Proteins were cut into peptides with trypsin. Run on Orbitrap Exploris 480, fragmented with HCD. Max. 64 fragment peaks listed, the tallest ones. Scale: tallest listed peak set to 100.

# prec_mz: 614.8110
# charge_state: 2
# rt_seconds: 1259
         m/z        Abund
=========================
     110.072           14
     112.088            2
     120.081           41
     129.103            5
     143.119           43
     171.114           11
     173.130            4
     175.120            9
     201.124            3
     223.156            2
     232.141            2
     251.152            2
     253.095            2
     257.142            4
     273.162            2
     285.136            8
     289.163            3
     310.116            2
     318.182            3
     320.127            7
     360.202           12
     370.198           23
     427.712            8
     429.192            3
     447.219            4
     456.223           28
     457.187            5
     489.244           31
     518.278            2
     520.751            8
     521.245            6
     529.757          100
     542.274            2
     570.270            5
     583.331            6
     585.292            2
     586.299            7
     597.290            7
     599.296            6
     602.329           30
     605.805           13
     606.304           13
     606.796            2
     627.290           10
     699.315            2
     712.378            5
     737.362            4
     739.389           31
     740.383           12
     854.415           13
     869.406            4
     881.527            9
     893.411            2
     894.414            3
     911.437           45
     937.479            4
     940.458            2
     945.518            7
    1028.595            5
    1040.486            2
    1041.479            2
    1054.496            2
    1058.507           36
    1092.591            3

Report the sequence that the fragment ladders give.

At charge 2+, a precursor m/z of 614.8110 gives a neutral mass of 1227.607 Da.

For the y series, read from the C-terminus and start from water plus a proton (19.018):
y1 175.120: +156.102 = R
y2 289.163: +114.043 = N
y3 360.202: +71.039 = A
y4 489.244: +129.042 = E
y5 602.329: +113.085 = L/I
y6 739.389: +137.060 = H
y7 854.415: +115.026 = D
y8 911.437: +57.022 = G
y9 1058.507: +147.070 = F
From the end of the y ladder to the whole peptide (MH+): 170.11 = a gap, perhaps A + V, or G + L/I

b series, read from the N-terminus, starting from a proton (1.007):
b2 171.114: +170.107 = a gap, perhaps A + V, or G + L/I
b3 318.182: +147.068 = F
b? 627.290: +309.108 = a gap that this step does not resolve
b? 740.383: +113.093 = L/I
b? 940.458: +200.075 = a gap, perhaps A + E, or C + P
b? 1054.496: +114.038 = N
(MH+ - H2O) less the final b ion: 156.11 = R

So far the sequence reads [gap 170.107]FGDHLEANR, with masses in place of the unread parts. Any L could be I.

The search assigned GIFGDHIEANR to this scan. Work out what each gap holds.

170.107 Da is GI, whose residues add up to 170.106.
The peptide's calculated mass is 1227.600 Da.

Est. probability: 0.99
Fragment ions: y1 (175.120) | y2 (289.163) | y3 (360.202) | y4 (489.244) | y5 (602.329) | y6 (739.389) | y6++ (370.198) | y7 (854.415) | y7++ (427.712) | y8 (911.437) | y8++ (456.223) | y9 (1058.507) | y9++ (529.757) | y10++ (586.299) | b2 (171.114) | b3 (318.182) | b6 (627.290) | b7 (740.383) | b9 (940.458) | b10 (1054.496) | y8-NH3 (894.414) | y8-H2O++ (447.219) | y9-NH3 (1041.479) | y9-H2O++ (520.751) | y9-NH3++ (521.245) | a2 (143.119) | p-H2O++ (605.805) | int(HI-CO) (223.156) | int(HI) (251.152) | int(DH) (253.095) | int(GDH) (310.116) | int(FGD) (320.127) | int(FGDH) (457.187) | immonium H (110.072) | immonium R-NH3 (112.088) | immonium F (120.081) | p-H2O++ isotope (606.304)
Looks chimeric with: HFSQVLPM[Oxidation]VR (2+, m/z 615.33): b2 (285.136) | y4 (518.278) | b5 (599.296) | b6 (712.378) | y8 (945.518) | y9 (1092.591)